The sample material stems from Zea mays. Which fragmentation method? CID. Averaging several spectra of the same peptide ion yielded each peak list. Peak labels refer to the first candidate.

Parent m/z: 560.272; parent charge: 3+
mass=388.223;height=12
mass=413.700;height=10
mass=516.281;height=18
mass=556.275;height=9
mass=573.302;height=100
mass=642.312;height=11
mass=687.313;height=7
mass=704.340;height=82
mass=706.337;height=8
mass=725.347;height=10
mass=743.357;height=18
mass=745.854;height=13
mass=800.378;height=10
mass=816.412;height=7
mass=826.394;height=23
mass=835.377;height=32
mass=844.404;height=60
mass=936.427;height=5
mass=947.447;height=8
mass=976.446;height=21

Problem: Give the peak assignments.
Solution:
388.22: y3
516.28: y4
573.30: y5
704.34: y6
835.38: y7
936.43: y8
745.85: y13++
642.31: b6
743.36: b7
844.40: b8
556.28: y5-NH3
687.31: y6-NH3
725.35: b7-H2O
826.39: b8-H2O
413.70: b8-H2O++
816.41: a8

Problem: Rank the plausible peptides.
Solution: STARPETTMMGQVNR, high, 99%

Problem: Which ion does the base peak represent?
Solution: The annotation at m/z 573.302 is y5, which stands for the last 5 residues (GQVNR), charge 1+.